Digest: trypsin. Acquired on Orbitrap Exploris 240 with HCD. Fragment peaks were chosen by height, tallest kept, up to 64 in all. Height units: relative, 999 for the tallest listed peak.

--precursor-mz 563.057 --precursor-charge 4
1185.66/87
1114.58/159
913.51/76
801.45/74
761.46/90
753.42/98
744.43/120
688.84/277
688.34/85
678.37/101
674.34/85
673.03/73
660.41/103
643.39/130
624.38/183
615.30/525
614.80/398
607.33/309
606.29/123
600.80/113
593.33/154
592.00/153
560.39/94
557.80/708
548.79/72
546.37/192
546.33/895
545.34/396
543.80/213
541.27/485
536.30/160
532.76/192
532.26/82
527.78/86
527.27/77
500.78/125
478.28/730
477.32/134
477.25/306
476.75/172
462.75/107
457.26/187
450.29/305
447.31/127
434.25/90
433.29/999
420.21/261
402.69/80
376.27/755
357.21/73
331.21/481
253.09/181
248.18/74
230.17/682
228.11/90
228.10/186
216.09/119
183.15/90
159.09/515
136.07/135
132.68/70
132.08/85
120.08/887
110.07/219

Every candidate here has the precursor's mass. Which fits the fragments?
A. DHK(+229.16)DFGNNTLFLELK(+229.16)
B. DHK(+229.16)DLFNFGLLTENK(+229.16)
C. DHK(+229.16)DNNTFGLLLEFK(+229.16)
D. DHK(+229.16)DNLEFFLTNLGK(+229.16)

D, i.e. DHK(+229.16)DNLEFFLTNLGK(+229.16). The number of matched b and y ions is 3 for A, 2 for B, 3 for C and 11 for D.

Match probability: 99%
Assigned peaks:
m/z 433.29: y2
m/z 120.08: immonium F
m/z 376.27: y1
m/z 230.17: whole tag
m/z 615.30: b8++ 13C
m/z 541.27: b7++
m/z 614.80: b8++
m/z 420.21: b5++
m/z 110.07: immonium H
m/z 546.37: y3
m/z 532.76: b7-NH3++
m/z 253.09: b2
m/z 476.75: b6++
m/z 643.39: y4-NH3
m/z 606.29: b8-NH3++
m/z 744.43: y5-NH3
m/z 660.41: y4
m/z 761.46: y5
m/z 688.34: b9++
m/z 532.26: b7-H2O++